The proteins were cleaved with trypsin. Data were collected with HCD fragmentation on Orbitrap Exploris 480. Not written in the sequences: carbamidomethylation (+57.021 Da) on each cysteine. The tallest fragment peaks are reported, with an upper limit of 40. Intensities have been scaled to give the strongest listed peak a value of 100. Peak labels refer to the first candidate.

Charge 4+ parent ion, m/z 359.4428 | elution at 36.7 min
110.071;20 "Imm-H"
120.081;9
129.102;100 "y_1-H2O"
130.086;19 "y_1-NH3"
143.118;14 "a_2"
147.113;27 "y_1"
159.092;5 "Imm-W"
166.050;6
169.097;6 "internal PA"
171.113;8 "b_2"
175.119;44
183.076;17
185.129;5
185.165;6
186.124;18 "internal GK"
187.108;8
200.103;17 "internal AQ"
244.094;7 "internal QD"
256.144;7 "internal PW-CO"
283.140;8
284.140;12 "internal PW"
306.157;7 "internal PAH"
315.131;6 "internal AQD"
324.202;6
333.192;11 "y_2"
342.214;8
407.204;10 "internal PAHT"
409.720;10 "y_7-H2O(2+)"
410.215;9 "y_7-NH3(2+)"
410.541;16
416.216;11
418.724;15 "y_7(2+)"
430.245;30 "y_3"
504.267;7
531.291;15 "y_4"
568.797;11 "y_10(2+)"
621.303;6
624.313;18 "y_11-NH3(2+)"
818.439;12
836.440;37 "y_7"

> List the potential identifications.
#1 VAQDGKPAHTPWK, probability 0.99

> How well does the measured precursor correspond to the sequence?
Against the calculated m/z of 359.4427, the error is +0.4 ppm.

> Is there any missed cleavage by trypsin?
No, none.